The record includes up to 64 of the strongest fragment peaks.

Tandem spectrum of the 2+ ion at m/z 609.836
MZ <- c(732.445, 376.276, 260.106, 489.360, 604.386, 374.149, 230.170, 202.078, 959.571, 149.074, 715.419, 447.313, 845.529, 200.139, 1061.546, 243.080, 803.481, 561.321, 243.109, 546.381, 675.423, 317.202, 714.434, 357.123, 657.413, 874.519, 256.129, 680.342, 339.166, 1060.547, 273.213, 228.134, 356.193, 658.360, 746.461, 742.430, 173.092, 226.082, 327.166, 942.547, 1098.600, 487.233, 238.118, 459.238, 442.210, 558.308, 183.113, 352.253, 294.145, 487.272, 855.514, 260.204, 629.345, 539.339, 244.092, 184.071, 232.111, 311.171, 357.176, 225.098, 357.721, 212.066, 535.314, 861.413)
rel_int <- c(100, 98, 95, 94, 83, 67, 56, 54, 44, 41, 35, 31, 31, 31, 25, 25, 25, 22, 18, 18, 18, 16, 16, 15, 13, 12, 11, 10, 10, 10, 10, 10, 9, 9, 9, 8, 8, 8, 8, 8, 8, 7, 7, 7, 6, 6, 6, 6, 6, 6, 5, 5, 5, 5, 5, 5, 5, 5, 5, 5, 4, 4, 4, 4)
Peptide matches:
* MQNIQDLK[TMT6plex]	99%
PTMs: a TMT 6/10/11-plex tag on K8; Molecular formula: C49[13C]4H92N13[15N]O16S; Theoretical neutral mass: 1217.6641 Da; Intensity explained: 65%; Bond coverage: 6 of 7; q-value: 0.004; Neutral mass: 1217.657 Da; Residues whose order the peaks leave open: M1-Q2
Ions assigned:
y4: 732.445
y1: 376.276
b2: 260.106
y2: 489.360
y3: 604.386
b3: 374.149
cleaved tag: 230.170
y6: 959.571
y4-NH3: 715.419
y5: 845.529
int NI-CO: 200.139
b2-NH3: 243.080
int QN: 243.109
y4-H2O: 714.434
b3-NH3: 357.123
int NI: 228.134
int QNI: 356.193
y6-NH3: 942.547
b4: 487.233
a4: 459.238
int QD: 244.092
a2: 232.111
int IQD: 357.176
y4-H2O^2: 357.721
y7-H2O^2: 535.314

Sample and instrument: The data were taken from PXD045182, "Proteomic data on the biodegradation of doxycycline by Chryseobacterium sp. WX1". Sample origin: Chryseobacterium sp. P567. Sample details: strain: WX1; material: cells; time: 24 h; medium: doxycycline degradation medium. Proteins were digested with trypsin. MS2 spectra: HCD, acquired on Orbitrap Exploris 480.